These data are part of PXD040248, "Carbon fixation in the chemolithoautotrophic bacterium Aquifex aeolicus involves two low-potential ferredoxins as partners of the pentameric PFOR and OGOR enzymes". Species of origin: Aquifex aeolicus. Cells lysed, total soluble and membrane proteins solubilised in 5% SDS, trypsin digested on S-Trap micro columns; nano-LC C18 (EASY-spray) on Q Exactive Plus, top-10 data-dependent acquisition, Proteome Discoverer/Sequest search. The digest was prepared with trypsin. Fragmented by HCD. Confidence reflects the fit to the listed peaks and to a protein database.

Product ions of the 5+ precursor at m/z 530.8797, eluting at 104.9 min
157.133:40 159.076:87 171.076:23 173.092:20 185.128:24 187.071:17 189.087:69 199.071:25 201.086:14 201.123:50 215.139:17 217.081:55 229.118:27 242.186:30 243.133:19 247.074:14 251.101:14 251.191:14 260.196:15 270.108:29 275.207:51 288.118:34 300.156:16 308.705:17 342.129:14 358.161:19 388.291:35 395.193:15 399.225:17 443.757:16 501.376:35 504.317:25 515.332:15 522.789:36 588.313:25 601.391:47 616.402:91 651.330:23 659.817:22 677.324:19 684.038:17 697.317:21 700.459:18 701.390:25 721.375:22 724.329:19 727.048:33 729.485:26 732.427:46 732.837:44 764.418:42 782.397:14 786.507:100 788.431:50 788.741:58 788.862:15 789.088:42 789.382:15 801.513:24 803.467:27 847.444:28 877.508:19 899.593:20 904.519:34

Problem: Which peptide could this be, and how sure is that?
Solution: ASEALEDLKGDNHDQQLGIDIIKK (99%)

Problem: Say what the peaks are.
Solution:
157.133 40 ?
159.076 87 b(2)
171.076 23 ?
173.092 20 ?
185.128 24 ?
187.071 17 ?
189.087 69 ?
199.071 25 ?
201.086 14 ?
201.123 50 ?
215.139 17 ?
217.081 55 ?
229.118 27 ?
242.186 30 ?
243.133 19 ?
247.074 14 ?
251.101 14 ?
251.191 14 y(4)++
260.196 15 ?
270.108 29 b(3)-H2O
275.207 51 y(2)
288.118 34 b(3)
300.156 16 ?
308.705 17 y(5)++
342.129 14 ?
358.161 19 internal-LED
388.291 35 y(3)
395.193 15 ?
399.225 17 internal-LGID
443.757 16 ?
501.376 35 y(4)
504.317 25 ?
515.332 15 ?
522.789 36 ?
588.313 25 ?
601.391 47 ?
616.402 91 y(5)
651.330 23 ?
659.817 22 ?
677.324 19 ?
684.038 17 y(18)+++
697.317 21 ?
700.459 18 ?
701.390 25 ?
721.375 22 ?
724.329 19 ?
727.048 33 y(19)+++
729.485 26 y(6)
732.427 46 ?
732.837 44 ?
764.418 42 ?
782.397 14 ?
786.507 100 y(7)
788.431 50 ?
788.741 58 ?
788.862 15 ?
789.088 42 ?
789.382 15 ?
801.513 24 ?
803.467 27 ?
847.444 28 y(15)++
877.508 19 ?
899.593 20 y(8)
904.519 34 ?

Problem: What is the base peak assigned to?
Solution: The peak at m/z 786.507 belongs to y(7), i.e. the last 7 residues (GIDIIKK), charge 1+.